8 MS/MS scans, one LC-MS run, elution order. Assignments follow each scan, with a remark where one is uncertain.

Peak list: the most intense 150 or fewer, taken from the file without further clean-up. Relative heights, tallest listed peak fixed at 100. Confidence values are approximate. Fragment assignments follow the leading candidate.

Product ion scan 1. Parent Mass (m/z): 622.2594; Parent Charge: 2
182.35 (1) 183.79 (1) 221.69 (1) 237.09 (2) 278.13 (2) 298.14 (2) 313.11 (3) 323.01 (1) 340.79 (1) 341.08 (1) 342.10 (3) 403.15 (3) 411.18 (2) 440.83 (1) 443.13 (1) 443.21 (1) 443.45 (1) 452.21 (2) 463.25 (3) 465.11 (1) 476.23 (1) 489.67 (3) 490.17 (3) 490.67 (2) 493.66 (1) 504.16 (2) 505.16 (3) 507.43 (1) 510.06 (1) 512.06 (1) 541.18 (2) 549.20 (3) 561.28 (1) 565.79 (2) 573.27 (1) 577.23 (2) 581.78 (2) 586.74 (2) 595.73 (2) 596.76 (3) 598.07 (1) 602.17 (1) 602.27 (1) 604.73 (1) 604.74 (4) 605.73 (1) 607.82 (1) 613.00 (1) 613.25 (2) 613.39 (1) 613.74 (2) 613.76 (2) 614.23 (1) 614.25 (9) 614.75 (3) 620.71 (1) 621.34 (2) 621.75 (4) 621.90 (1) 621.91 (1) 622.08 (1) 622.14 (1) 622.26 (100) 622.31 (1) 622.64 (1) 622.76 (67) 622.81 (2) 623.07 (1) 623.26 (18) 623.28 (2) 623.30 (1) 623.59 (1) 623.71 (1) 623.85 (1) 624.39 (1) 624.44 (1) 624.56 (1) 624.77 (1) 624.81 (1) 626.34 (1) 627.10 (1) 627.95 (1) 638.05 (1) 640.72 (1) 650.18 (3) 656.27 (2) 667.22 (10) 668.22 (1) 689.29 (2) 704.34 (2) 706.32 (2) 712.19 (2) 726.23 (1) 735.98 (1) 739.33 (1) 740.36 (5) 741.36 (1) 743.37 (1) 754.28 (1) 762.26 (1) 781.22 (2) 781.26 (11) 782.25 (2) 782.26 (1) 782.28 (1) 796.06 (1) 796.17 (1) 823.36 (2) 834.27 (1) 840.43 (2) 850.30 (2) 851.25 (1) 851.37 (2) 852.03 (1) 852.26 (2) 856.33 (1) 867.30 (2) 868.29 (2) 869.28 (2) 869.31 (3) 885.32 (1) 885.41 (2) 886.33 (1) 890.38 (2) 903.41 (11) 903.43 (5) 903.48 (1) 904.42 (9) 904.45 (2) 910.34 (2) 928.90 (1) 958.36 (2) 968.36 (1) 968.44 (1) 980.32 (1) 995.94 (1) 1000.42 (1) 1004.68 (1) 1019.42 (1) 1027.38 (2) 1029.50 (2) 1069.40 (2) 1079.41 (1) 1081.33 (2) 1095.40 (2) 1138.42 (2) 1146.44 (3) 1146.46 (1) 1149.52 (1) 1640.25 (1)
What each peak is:
- 463.25: y4
- 740.36: y6 +YN
- 903.41: y7 +Y
- 452.21: y7^2+
- 1146.46: y8 +Y[Phospho]
- 504.16: b3 +PY[Phospho]Y
- 667.22: b4 +Y
- 781.26: b5 +N
- 868.29: b6 +S
- 885.41: y7-18
- 443.21: y7-18^2+
- 851.25: b6-17
- 573.27: prec-98^2+
- 613.25: prec-18^2+
- 613.74: prec-17^2+
- 622.26: prec^2+
- 613.76: prec-18^2+ isotope
- 622.76: prec^2+ isotope
- 623.26: prec^2+ 2nd isotope
- 668.22: b4 isotope
- 741.36: y6 isotope
- 782.26: b5 isotope
- 904.42: y7 isotope
Leading candidate: PY[Phospho]YYNSQTK
Reliability: fairly confident, 95%
Mods: phosphorylation on Y2 | Backbone bonds with an ion: 6 of 8

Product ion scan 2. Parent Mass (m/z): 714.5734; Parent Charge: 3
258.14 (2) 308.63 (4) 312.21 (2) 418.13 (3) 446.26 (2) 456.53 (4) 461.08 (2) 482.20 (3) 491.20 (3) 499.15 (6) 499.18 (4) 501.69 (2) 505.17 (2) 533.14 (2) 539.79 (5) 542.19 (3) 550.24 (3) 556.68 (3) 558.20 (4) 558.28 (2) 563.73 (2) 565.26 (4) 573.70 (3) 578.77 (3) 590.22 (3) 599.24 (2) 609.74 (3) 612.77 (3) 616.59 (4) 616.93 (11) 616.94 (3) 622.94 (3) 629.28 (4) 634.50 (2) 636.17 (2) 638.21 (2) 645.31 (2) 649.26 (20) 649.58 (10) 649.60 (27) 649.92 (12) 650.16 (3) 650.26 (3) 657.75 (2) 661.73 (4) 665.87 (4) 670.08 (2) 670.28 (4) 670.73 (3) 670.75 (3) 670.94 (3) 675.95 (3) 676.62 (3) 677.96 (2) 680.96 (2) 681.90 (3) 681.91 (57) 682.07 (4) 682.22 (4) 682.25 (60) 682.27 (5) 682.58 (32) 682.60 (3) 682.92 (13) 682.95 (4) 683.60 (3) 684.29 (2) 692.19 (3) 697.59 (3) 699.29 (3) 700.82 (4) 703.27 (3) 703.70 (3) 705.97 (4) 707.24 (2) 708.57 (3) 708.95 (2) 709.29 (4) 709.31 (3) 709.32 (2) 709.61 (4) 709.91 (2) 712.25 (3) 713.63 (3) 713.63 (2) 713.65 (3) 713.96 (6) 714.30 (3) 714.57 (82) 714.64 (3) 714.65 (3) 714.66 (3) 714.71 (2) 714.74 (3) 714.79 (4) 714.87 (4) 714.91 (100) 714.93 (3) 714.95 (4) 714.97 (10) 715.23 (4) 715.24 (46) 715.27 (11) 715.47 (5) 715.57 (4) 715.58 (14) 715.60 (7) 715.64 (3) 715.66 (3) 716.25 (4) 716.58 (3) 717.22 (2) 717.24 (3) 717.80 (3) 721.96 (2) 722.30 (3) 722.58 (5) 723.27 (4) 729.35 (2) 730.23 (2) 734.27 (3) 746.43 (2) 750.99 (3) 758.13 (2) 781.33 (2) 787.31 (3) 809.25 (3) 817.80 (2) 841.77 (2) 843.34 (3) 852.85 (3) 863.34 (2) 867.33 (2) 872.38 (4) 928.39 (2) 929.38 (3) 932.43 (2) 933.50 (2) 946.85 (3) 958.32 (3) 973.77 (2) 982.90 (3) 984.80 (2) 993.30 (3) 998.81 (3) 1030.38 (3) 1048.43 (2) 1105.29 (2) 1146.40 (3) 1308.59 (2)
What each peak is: no ion series assigned
Leading candidate: unassigned

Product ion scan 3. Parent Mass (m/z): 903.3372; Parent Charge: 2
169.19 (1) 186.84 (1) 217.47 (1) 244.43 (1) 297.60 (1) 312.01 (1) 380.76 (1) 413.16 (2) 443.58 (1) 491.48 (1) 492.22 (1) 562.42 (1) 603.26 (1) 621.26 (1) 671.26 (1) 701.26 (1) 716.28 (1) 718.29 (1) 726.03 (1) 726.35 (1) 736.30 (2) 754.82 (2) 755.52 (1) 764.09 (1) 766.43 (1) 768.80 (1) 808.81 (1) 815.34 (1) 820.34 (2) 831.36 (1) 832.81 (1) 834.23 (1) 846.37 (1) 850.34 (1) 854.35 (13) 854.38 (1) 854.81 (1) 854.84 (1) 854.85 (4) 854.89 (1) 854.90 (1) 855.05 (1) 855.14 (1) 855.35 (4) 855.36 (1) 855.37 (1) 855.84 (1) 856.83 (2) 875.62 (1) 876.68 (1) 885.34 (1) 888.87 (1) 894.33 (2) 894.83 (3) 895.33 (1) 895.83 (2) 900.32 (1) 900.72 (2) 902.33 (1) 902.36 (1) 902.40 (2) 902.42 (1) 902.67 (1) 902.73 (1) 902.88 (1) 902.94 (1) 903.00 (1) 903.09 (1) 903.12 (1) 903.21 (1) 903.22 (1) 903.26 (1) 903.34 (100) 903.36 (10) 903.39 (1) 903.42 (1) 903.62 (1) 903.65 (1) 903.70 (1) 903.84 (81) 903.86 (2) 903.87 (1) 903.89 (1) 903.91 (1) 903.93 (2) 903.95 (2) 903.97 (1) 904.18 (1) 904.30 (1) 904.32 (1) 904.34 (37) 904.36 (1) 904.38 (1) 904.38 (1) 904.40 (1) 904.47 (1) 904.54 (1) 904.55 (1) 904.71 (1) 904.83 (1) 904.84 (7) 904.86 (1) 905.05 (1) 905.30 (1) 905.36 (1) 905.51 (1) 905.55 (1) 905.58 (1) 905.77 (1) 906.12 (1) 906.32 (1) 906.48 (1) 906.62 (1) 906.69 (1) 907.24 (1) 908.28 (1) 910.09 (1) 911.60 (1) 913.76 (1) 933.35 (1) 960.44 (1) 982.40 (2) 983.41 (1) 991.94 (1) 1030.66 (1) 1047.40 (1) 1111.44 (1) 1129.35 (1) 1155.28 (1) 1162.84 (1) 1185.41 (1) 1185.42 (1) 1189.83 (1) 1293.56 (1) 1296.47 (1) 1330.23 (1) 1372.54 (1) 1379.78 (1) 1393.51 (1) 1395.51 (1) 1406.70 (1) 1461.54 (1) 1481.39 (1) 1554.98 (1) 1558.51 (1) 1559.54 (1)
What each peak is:
- 492.22: y4
- 621.26: y5 +E
- 736.30: y6 +D
- 1296.47: y10
- 1393.51: y11 +P
- 854.81: y14^2+ +GEE
- 413.16: b4
- 1185.41: b10
- 1558.51: b13 +EED
- 603.26: y5-18
- 718.29: y6-18
- 982.40: y8-98
- 1111.44: y9-98
- 854.35: prec-98^2+
- 894.33: prec-18^2+
- 894.83: prec-17^2+
- 903.34: prec^2+
- 895.33: prec-17^2+ isotope
- 895.83: prec-17^2+ 2nd isotope
Leading candidate: PGEEPSEYT[Phospho]DEEDTK
Reliability: tentative, 55%
Alternatives: PGEEPSEY[Phospho]TDEEDTK (doubtful, 30%); PGEEPSEYTDEEDT[Phospho]K (doubtful, 5%); PGEEPS[Phospho]EYTDEEDTK (doubtful, 5%)
Localization is not certain.

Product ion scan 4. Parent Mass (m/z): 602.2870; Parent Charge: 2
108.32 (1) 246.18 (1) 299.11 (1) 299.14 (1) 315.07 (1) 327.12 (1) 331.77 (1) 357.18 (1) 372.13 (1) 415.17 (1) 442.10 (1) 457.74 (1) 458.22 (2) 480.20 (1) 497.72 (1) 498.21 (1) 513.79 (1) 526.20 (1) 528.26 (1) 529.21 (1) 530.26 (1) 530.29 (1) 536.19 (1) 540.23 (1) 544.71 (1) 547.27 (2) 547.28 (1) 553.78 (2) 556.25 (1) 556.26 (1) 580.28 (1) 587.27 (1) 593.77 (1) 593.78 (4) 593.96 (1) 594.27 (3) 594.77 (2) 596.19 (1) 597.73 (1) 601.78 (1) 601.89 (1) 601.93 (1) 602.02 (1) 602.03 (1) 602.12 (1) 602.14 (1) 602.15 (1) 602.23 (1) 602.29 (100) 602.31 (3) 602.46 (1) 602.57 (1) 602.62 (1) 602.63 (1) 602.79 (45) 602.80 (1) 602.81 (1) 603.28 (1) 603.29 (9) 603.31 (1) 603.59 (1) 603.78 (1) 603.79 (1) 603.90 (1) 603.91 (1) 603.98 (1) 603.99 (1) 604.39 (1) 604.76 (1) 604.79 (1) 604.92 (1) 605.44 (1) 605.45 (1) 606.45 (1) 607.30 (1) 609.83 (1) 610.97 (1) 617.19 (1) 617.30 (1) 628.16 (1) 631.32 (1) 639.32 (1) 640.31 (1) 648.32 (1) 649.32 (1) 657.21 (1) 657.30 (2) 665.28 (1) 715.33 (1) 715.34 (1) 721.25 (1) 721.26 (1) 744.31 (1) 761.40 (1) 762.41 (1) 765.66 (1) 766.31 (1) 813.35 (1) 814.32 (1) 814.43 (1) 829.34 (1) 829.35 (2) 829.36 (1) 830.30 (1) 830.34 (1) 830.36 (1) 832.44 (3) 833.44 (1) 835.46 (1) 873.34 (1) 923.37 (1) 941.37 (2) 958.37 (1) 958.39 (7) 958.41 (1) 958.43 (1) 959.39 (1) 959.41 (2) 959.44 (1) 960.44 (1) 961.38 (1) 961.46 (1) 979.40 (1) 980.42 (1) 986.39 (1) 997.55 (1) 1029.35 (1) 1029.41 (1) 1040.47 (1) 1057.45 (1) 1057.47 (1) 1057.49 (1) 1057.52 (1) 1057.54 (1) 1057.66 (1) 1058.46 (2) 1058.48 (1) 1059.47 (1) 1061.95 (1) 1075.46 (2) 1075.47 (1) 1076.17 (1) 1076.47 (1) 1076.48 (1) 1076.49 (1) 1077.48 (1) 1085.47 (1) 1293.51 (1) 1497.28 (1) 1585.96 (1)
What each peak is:
- 246.18: y2 +VK
- 547.27: y5 +GDE
- 648.32: y6 +T
- 761.40: y7 +L
- 832.44: y8 +A
- 1075.47: y9 +Y[Phospho]
- 372.13: b2 +KY[Phospho]
- 556.25: b4 +AL
- 657.30: b5 +T
- 829.35: b7 +GD
- 958.39: b8 +E
- 1057.45: b9 +V
- 814.43: y8-18
- 1058.46: y9-17
- 941.37: b8-17
- 415.17: a3
- 528.26: a4
- 593.78: prec-17^2+
- 602.29: prec^2+
- 649.32: y6 isotope
- 762.41: y7 isotope
- 959.39: b8 isotope
- 1059.47: y9-17 isotope
- 1076.47: y9 isotope
- 1076.48: y9 isotope
- 1077.48: y9 2nd isotope
Leading candidate: KY[Phospho]ALTGDEVK
Reliability: confident, 99%
Mods: phosphorylation on Y2 | Backbone bonds with an ion: 8 of 9

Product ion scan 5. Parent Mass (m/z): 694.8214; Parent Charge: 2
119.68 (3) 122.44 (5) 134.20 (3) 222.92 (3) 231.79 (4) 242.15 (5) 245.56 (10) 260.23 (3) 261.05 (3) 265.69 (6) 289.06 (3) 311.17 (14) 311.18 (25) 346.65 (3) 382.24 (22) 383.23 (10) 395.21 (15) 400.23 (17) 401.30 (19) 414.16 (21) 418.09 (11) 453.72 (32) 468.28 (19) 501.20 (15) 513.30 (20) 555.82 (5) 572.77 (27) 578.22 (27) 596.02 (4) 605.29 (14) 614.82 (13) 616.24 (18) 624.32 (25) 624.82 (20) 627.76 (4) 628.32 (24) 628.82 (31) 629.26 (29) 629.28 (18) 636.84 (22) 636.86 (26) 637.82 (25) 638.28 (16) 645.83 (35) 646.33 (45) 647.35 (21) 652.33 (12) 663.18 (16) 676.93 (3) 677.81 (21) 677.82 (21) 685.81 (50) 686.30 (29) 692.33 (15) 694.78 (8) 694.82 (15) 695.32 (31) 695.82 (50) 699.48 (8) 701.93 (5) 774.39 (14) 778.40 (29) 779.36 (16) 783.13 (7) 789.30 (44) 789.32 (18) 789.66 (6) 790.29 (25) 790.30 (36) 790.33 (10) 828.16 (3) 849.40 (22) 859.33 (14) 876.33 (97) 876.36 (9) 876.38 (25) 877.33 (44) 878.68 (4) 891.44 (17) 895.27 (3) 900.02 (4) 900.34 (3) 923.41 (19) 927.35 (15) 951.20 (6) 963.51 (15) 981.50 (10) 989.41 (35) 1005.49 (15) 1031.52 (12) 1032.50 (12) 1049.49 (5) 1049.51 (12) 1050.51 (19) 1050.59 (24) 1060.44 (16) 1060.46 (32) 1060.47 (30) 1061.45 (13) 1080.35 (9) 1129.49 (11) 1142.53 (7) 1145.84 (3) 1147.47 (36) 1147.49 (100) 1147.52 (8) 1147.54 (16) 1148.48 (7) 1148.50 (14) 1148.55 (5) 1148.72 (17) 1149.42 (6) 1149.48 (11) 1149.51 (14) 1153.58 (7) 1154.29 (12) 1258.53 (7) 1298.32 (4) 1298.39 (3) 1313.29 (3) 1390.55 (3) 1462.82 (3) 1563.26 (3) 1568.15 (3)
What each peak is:
- 789.30: y7
- 876.33: y8 +S
- 989.41: y9 +L
- 1060.46: y10 +A
- 1147.49: y11 +S
- 638.28: y12^2+ +Q
- 242.15: b2 +LQ
- 513.30: b5 +SAL
- 774.39: b8 +SSS
- 891.44: y9-98
- 1049.51: y11-98
- 1129.49: y11-18
- 1258.53: y12-17
- 629.28: y12-18^2+
- 311.17: b3-18
- 645.83: prec-98^2+
- 685.81: prec-18^2+
- 686.30: prec-17^2+
- 694.82: prec^2+
- 646.33: prec-98^2+ isotope
- 877.33: y8 isotope
Leading candidate: LQSALSSSTS[Phospho]AEK
Reliability: tentative, 45%
Alternatives: LQSALSSS[Phospho]TSAEK (doubtful, 20%); LQSALSSST[Phospho]SAEK (doubtful, 15%); LQSALSS[Phospho]STSAEK (doubtful, 15%)
Localization is not certain.

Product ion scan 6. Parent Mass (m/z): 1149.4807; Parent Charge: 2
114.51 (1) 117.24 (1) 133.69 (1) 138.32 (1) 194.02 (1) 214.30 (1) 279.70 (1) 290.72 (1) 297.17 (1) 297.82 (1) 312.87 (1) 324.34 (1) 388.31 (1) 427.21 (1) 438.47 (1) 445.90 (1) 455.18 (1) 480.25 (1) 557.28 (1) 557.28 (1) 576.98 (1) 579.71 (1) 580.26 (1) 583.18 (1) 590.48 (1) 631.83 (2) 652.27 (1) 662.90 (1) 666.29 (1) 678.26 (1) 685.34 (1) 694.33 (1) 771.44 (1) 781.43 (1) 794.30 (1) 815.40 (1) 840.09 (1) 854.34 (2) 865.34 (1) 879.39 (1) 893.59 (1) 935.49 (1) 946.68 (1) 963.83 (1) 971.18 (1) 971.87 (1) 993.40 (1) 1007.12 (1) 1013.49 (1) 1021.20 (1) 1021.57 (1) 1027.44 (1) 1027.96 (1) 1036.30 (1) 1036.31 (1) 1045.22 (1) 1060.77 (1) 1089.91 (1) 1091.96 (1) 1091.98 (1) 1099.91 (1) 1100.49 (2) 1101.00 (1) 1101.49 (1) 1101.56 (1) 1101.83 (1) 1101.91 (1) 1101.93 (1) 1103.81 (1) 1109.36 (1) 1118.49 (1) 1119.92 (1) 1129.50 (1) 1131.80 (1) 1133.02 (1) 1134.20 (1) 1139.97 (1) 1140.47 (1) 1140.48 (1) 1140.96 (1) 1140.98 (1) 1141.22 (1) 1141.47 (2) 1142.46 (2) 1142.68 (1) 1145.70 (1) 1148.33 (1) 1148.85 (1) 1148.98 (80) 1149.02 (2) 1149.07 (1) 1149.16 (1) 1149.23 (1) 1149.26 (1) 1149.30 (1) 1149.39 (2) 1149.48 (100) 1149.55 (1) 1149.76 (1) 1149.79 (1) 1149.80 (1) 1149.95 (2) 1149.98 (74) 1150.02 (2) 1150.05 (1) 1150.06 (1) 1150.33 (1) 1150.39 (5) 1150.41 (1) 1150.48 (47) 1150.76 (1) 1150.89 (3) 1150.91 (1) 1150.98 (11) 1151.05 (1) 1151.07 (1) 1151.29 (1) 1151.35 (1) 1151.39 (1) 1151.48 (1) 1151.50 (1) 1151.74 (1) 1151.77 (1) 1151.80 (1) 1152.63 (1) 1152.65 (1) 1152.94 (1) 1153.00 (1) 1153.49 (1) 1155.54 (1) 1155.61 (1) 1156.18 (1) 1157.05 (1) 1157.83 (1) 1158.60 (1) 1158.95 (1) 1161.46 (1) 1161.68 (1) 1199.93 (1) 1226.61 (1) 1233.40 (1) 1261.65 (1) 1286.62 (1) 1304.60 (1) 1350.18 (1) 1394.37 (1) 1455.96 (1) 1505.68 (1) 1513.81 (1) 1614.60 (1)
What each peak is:
- 557.28: y5
- 694.33: y6 +H
- 935.49: y8 +IQ
- 1261.65: y11 +PQT
- 1036.31: b8
- 1139.97: prec-18^2+
- 1148.98: prec^2+
- 1140.47: prec-18^2+ isotope
- 1140.48: prec-18^2+ isotope
- 1140.96: prec-18^2+ 2nd isotope
- 1140.98: prec-18^2+ 2nd isotope
- 1141.47: prec-18^2+ 3rd isotope
Leading candidate: DMGSC[Carbamidomethyl]EIY[Phospho]PQTIQHNPNGR via the M+1 peak
Reliability: doubtful, 30%
Alternatives: another sequence or form (leaning, 70%)

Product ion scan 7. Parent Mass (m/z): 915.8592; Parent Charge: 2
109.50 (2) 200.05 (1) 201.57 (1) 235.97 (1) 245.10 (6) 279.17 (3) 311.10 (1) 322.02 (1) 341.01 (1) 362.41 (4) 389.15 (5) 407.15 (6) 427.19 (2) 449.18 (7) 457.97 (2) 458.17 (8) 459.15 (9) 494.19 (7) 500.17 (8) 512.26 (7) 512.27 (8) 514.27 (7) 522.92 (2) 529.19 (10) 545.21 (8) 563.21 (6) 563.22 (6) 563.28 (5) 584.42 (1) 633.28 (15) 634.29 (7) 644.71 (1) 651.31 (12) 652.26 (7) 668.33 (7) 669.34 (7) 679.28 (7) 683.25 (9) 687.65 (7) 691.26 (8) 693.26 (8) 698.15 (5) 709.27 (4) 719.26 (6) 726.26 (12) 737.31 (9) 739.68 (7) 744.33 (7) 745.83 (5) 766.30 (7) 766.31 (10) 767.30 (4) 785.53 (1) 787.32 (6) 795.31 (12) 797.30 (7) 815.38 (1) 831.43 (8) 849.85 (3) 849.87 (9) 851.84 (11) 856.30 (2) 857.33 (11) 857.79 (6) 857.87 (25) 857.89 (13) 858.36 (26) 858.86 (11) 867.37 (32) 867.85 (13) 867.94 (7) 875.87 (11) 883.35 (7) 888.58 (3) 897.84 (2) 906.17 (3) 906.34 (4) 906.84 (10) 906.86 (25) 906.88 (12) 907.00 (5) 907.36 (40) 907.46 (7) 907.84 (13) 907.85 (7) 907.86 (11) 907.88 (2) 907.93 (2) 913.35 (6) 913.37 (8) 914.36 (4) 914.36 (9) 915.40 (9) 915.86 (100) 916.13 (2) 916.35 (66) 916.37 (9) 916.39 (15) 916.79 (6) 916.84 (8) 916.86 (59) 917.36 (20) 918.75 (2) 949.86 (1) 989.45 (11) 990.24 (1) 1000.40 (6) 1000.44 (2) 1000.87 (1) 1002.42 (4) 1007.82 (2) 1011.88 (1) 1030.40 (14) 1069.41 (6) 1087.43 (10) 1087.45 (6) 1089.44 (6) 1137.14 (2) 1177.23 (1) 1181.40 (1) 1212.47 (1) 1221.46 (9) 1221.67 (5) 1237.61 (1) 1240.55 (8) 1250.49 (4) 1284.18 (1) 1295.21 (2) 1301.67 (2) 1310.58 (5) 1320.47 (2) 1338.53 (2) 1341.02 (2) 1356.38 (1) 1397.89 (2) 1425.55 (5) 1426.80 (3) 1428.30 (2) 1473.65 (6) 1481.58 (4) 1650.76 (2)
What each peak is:
- 512.26: y4
- 766.30: y6 +SS[Phospho]
- 913.37: y7 +F
- 1000.40: y8 +S
- 1087.43: y9 +S
- 1250.49: y10 +Y
- 407.15: b3 +ENY
- 494.19: b4 +S
- 668.33: y6-98
- 815.38: y7-98
- 989.45: y9-98
- 1069.41: y9-18
- 389.15: b3-18
- 563.21: b5-18
- 726.26: b6-18
- 1221.46: b11-98
- 906.84: prec-18^2+
- 907.36: prec-17^2+
- 915.86: prec^2+
- 767.30: y6 isotope
- 907.85: prec-17^2+ isotope
- 916.35: prec^2+ isotope
Leading candidate: ENYSSYSSFSS[Phospho]PHMK
Reliability: fairly confident, 90%
Alternatives: ENYSSYSSFS[Phospho]SPHMK (doubtful, 10%)
Localization is not certain.
Mods: phosphorylation on S11 | Backbone bonds with an ion: 8 of 14

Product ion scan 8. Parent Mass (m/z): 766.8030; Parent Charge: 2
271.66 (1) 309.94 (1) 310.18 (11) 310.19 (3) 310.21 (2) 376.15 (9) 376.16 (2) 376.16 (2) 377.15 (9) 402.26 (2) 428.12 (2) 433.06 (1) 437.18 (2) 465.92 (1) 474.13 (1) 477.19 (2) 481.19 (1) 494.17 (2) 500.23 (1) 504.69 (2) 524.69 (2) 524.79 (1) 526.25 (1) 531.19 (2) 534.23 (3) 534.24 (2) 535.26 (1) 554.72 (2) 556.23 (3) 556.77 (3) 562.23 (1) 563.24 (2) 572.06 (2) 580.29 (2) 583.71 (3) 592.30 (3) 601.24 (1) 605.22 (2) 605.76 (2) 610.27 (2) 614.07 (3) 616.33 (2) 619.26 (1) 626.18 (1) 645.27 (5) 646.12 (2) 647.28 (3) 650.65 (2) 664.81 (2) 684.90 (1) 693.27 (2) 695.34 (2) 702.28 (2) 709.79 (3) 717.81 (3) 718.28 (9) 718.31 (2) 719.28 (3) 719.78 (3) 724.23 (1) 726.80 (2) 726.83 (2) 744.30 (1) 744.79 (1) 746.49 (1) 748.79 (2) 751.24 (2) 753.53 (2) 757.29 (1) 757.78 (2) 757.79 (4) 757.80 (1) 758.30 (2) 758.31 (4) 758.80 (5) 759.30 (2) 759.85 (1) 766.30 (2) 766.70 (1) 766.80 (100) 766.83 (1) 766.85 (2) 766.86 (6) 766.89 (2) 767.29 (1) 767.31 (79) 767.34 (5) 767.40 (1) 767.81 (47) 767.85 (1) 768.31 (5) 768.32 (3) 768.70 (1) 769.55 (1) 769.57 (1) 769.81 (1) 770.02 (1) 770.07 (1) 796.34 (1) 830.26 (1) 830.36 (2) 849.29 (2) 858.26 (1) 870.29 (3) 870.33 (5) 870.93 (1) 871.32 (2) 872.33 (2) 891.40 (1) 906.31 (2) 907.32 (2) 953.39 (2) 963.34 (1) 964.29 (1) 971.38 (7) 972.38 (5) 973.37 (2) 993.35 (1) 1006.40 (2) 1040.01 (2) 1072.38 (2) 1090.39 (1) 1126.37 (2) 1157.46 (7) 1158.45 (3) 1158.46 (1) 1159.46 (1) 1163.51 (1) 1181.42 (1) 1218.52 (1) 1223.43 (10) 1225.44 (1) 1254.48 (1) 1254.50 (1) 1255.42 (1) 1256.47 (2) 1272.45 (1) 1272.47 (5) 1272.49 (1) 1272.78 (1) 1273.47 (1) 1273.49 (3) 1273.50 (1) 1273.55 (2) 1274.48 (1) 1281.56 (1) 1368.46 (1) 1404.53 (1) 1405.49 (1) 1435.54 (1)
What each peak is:
- 310.18: y2 +YK
- 526.25: y4 +TD
- 870.33: y6 +Y[Phospho]T
- 971.38: y7 +T
- 1157.46: y8 +W
- 1272.47: y9 +D
- 1435.54: y10 +Y
- 718.28: y10^2+
- 376.15: b3 +PYD
- 562.23: b4 +W
- 906.31: b6 +TY[Phospho]
- 1223.43: b9 +TTD
- 610.27: y5-17
- 477.19: y7-18^2+
- 1254.48: y9-18
- 645.27: b5-18
- 1090.39: b8-18
- 1368.46: b10-18
- 534.24: a4
- 717.81: prec-98^2+
- 757.79: prec-18^2+
- 766.80: prec^2+
- 481.19: int(TTDY)
- 758.30: prec-18^2+ isotope
- 871.32: y6 isotope
- 972.38: y7 isotope
- 1158.46: y8 isotope
- 1159.46: y8 2nd isotope
- 1273.47: y9 isotope
Leading candidate: PYDWTY[Phospho]TTDYK
Reliability: confident, 99%
Mods: phosphorylation on Y6 | Backbone bonds with an ion: 8 of 10

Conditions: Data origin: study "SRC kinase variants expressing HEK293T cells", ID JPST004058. Sample source (organism): Homo sapiens. Experimental condition: strain: HEK293T; material: cell lysate; extract: TiO2 phosphopeptide enrichment. Enzyme used for proteolysis: trypsin.